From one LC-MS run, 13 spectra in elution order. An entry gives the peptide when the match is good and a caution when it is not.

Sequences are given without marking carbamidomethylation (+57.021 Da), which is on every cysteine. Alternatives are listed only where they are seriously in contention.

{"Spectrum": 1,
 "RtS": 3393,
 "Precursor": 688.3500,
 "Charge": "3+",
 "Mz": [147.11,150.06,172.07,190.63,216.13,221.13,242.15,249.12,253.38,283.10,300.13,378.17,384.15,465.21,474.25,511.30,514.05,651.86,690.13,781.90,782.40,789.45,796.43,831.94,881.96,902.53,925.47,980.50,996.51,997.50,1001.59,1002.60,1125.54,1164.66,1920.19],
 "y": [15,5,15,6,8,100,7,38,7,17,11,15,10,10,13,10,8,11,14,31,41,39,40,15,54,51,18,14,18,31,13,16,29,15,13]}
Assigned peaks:
- 147.11: y(1)
- 789.45: y(7)
- 902.53: y(8)
- 1001.59: y(9)
- 1164.66: y(10)
- 781.90: y(13)^2
- 881.96: y(15)^2
- 172.07: b(2)
- 300.13: b(3)
- 283.10: b(3)-NH3
- 384.15: b(4)-NH3
- 782.40: y(13)^2 iso1
- 1002.60: y(9) iso1
Proposed peptide: NGQTVTCHYVLTLENGKK picked at isotope +1
Reliability: high, 90%
Alternative assignments: none
Calculated mass: 2061.0313 Da | Backbone bonds with an ion: 8 of 17

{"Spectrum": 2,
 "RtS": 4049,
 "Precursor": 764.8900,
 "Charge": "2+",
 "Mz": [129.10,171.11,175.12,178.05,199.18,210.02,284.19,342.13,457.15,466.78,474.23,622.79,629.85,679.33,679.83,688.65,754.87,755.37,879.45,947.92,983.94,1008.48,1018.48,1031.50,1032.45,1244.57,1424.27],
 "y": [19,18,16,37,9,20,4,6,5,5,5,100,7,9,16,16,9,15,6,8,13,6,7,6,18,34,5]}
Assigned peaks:
- 175.12: y(1)
- 1018.48: y(9)
- 1244.57: y(11)
- 622.79: y(11)^2
- 679.33: y(12)^2
- 171.11: b(2)
- 284.19: b(3)
- 755.37: precursor-H2O^2
- 342.13: int. PED
- 457.15: int. PEDD
- 679.83: y(12)^2 iso1
Proposed peptide: GLLPEDDKAIEGDR picked at isotope +1
Reliability: moderate, 80%
Alternative assignments: none

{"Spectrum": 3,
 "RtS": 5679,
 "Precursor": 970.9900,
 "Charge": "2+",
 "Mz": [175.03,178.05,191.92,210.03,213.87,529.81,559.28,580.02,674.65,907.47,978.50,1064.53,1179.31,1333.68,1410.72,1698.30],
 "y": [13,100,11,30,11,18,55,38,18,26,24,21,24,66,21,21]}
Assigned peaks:
- 559.28: y(5)
- 907.47: y(8)
- 978.50: y(9)
Proposed peptide: TYDAGVIELAGKYPGETR picked at isotope +1
Reliability: low, 60%
Alternative assignments: none

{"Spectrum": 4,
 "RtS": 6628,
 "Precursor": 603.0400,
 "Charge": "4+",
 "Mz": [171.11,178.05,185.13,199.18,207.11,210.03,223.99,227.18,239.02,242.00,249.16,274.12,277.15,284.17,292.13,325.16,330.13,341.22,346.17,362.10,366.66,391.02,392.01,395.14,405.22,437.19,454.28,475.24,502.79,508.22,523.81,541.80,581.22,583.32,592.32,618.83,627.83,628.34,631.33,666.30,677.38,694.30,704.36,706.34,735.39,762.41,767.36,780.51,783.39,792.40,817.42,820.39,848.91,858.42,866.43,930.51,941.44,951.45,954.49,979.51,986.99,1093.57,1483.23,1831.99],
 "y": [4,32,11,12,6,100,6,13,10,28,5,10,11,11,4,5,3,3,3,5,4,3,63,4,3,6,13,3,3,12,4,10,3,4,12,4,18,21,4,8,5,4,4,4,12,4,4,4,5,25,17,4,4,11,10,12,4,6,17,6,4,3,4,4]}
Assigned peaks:
- 284.17: y(2)
- 454.28: y(4)
- 583.32: y(5)
- 954.49: y(8)
- 541.80: y(9)^2
- 592.32: y(10)^2
- 627.83: y(11)^2
- 792.40: y(14)^2
- 274.12: b(2)
- 437.19: b(3)
- 508.22: b(4)
- 694.30: b(5)
- 618.83: y(11)-H2O^2
- 783.39: y(14)-H2O^2
- 848.91: y(15)-H2O^2
- 330.13: int. DDV
- 362.10: int. MDD
- 395.14: int. CYA
- 581.22: int. CYAW
- 628.34: y(11)^2 iso1
Proposed peptide: LCYAWMDDVATKEEIEGLHK picked at isotope +1
Reliability: very high, 99%
Alternative assignments: none
Calculated mass: 2407.1188 Da | Backbone bonds with an ion: 12 of 19

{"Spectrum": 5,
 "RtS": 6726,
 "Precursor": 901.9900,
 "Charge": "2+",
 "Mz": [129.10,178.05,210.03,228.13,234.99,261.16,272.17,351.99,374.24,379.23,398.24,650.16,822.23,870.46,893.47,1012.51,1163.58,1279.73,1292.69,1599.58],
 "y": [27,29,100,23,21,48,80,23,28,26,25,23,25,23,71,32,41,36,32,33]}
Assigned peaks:
- 261.16: y(2)
- 374.24: y(3)
- 1163.58: y(10)
- 398.24: b(4)
- 1012.51: b(9)
- 129.10: y(1)-H2O
Proposed peptide: IGINLKDEEMATLLNK picked at isotope +1
Reliability: high, 90%
Alternative assignments: none
Calculated mass: 1800.9655 Da | Backbone bonds with an ion: 5 of 15

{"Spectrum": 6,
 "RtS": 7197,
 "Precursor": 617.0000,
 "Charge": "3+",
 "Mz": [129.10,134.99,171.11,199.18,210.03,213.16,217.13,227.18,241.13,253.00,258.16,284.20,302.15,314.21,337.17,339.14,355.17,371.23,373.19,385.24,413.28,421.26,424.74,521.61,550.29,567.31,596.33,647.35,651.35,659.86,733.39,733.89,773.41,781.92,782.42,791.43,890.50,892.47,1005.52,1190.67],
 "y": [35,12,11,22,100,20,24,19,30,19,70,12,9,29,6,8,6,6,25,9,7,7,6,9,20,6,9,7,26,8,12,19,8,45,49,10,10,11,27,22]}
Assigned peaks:
- 421.26: y(3)
- 550.29: y(4)
- 791.43: y(6)
- 890.50: y(7)
- 1005.52: y(8)
- 567.31: y(9)^2
- 1190.67: y(10)
- 659.86: y(11)^2
- 733.39: y(12)^2
- 781.92: y(13)^2
- 521.61: y(13)^3
- 651.35: y(11)-NH3^2
- 773.41: y(13)-NH3^2
- 258.16: a(2)
- 733.89: y(12)^2 iso1
- 782.42: y(13)^2 iso1
Proposed peptide: WVPFQGKDVQLEFVR picked at isotope +1
Reliability: very high, 99%
Alternative assignments: none
Calculated mass: 1846.9730 Da | Backbone bonds with an ion: 10 of 14

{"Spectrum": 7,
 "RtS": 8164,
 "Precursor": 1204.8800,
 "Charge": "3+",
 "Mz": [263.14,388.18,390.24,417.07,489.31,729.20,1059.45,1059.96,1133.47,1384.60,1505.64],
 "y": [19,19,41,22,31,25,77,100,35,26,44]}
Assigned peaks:
- 1059.45: y(18)^2
- 1505.64: y(25)^2
- 390.24: b(3)
- 489.31: b(4)
- 263.14: int. YV
Proposed peptide: LIYVLDQNLCDFPESVKDCPEYNGSETSYR picked at isotope +1
Reliability: very low, 30%
Alternative assignments: LIYVLDQNLCDFPESVKDCPEYN(+0.98)GSETSYR, very low, 25%
The extra dalton could be deamidation or an isotope peak.

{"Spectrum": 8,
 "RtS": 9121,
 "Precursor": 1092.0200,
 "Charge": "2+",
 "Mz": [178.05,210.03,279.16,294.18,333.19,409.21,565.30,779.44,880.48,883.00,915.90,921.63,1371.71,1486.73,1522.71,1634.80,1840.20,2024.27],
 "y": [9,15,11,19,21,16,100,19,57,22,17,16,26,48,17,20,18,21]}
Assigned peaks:
- 294.18: y(2)
- 409.21: y(3)
- 565.30: y(5)
- 779.44: y(7)
- 880.48: y(8)
- 1486.73: y(13)
Proposed peptide: FADNTFSENYITTIGVDFK picked at isotope +1
Reliability: moderate, 65%
Alternative assignments: FADN(+0.98)TFSENYITTIGVDFK, very low, 10%; FADNTFSEN(+0.98)YITTIGVDFK, very low, 10%
The extra dalton could be deamidation or an isotope peak.

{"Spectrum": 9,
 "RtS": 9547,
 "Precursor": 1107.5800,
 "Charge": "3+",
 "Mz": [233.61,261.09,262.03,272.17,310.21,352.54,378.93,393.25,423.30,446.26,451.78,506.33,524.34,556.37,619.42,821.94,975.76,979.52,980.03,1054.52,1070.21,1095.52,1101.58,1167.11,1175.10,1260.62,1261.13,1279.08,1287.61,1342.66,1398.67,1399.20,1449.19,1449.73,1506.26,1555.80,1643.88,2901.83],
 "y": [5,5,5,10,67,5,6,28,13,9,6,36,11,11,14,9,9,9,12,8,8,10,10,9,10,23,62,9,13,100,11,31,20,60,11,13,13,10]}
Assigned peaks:
- 446.26: y(4)
- 821.94: y(15)^2
- 979.52: y(18)^2
- 1175.10: y(21)^2
- 1261.13: y(23)^2
- 1342.66: y(24)^2
- 1399.20: y(25)^2
- 1449.73: y(26)^2
- 1506.26: y(27)^2
- 1555.80: y(28)^2
- 310.21: b(3)
- 423.30: b(4)
- 524.34: b(5)
- 1101.58: b(10)
- 506.33: b(5)-H2O
- 619.42: b(6)-H2O
- 980.03: y(18)^2 iso1
Proposed peptide: LPVLTIYGDQ(+0.98)FDTVDGTGVRDYIHVVDLAK
Reliability: moderate, 65%
Alternative assignments: none

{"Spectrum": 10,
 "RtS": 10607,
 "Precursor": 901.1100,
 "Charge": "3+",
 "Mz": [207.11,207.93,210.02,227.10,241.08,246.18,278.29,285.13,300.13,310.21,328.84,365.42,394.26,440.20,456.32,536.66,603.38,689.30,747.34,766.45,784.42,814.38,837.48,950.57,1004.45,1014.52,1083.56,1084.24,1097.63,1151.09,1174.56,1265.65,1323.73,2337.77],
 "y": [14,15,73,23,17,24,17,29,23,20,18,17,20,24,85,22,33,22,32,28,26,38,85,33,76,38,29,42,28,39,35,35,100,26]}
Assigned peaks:
- 246.18: y(2)
- 456.32: y(4)
- 603.38: y(5)
- 766.45: y(6)
- 837.48: y(7)
- 950.57: y(8)
- 1097.63: y(9)
- 1323.73: y(11)
- 285.13: b(2)
- 747.34: b(6)
- 1004.45: b(8)
- 689.30: b(11)^2
- 227.10: int. PE
- 310.21: int. PLV
Proposed peptide: FHFSLDEQVNCPEFLAYFPLVK picked at isotope +1
Reliability: high, 95%
Alternative assignments: none
Calculated mass: 2699.3094 Da | Backbone bonds with an ion: 11 of 21

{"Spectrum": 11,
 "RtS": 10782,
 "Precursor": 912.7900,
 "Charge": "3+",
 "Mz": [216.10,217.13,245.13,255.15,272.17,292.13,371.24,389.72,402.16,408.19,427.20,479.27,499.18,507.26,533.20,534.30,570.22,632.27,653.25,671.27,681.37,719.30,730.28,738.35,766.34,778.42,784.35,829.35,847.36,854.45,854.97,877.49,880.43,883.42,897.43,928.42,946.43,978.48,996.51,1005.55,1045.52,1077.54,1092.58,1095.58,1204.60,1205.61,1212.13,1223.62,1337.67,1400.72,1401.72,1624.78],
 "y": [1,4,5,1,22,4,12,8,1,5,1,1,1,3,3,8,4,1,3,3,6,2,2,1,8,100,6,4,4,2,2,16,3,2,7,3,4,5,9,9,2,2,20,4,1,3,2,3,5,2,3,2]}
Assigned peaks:
- 272.17: y(2)
- 371.24: y(3)
- 534.30: y(4)
- 681.37: y(5)
- 778.42: y(6)
- 389.72: y(6)^2
- 877.49: y(7)
- 1005.55: y(8)
- 1092.58: y(9)
- 292.13: b(3)
- 570.22: b(5)
- 671.27: b(6)
- 784.35: b(7)
- 897.43: b(8)
- 996.51: b(9)
- 1095.58: b(10)
- 255.15: y(2)-NH3
- 653.25: b(6)-H2O
- 766.34: b(7)-H2O
- 978.48: b(9)-H2O
- 216.10: int. SQ
- 217.13: int. PF-CO
- 245.13: int. PF
- 402.16: int. GTEN
- 408.19: int. PFY
- 499.18: int. GYYD
- 507.26: int. VPFY
Proposed peptide: AGYYDTILVVGTENM(+15.99)SQVPFYVPR picked at isotope +1
Reliability: high, 95%
Alternative assignments: none
Calculated mass: 2734.3313 Da | Backbone bonds with an ion: 15 of 23

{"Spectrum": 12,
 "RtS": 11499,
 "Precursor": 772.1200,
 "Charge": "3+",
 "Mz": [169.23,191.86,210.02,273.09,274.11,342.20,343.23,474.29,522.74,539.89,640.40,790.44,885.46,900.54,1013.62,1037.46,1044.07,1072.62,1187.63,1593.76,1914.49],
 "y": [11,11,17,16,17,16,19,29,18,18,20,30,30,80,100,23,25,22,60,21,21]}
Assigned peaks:
- 474.29: y(4)
- 900.54: y(8)
- 1013.62: y(9)
- 640.40: b(6)
- 1187.63: b(12)
- 342.20: int. LID
Proposed peptide: VKLGEIAGYAGQLIDVLVVVEK picked at isotope +1
Reliability: low, 60%
Alternative assignments: none

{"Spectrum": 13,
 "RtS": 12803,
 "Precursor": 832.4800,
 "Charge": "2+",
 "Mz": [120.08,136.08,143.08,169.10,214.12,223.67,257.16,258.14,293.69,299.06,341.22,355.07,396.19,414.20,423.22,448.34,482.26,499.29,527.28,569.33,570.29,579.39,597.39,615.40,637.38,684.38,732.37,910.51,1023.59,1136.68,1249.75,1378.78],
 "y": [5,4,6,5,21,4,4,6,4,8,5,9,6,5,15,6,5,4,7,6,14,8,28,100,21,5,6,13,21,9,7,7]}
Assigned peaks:
- 423.22: y(3)
- 570.29: y(4)
- 910.51: y(7)
- 1023.59: y(8)
- 1136.68: y(9)
- 1249.75: y(10)
- 1378.78: y(11)
- 143.08: b(2)
- 214.12: b(3)
- 414.20: b(5)
- 527.28: b(6)
- 258.14: y(2)-H2O
- 396.19: b(5)-H2O
- 499.29: a(6)
- 341.22: int. LLN
- 120.08: immonium F
Proposed peptide: AAAAELLLNLLFFEK picked at isotope +1
Reliability: very high, 99%
Alternative assignments: none
Calculated mass: 1661.9392 Da | Backbone bonds with an ion: 9 of 14

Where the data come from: The sample originates from Caenorhabditis elegans. The study asks whether mild iron depletion, through frataxin silencing or the iron chelator bipyridine, protects C. elegans against hypoxia-, age- and proteotoxicity-induced neuromuscular decline, possibly by counteracting ferroptosis. Proteomics of worm lysates was used to examine the mechanism. The sample: material: whole worms; extract: tryptic digest of worm lysate. Digestion protease: trypsin. Measured on Q Exactive.